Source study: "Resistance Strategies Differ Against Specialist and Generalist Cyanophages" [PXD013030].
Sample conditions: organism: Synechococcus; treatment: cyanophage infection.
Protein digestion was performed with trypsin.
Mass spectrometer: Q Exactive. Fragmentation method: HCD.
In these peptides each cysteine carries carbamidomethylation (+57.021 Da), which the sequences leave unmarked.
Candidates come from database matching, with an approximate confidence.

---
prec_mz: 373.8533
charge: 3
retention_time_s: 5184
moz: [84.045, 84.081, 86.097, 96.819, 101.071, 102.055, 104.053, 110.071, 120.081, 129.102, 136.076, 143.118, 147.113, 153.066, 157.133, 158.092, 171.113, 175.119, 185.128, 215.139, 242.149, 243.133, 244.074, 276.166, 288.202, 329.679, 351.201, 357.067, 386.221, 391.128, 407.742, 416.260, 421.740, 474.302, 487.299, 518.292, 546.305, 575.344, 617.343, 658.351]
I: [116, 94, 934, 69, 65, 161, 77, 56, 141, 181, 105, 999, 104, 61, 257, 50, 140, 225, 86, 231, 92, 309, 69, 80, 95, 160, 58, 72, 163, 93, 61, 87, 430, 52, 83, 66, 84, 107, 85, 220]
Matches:
1. CTELEAQLR	confident
Matched intensity: 30%; Backbone bonds with an ion: 5 of 8; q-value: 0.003; Neutral mass: 1118.538 Da
Assigned peaks: y1 = 175.119, y2 = 288.202, y3 = 416.260, y4 = 487.299, b3 = 391.128, y1-NH3 = 158.092, b2-H2O = 244.074, imm. E-H2O = 84.045, imm. L/I = 86.097, imm. Q = 101.071, imm. E = 102.055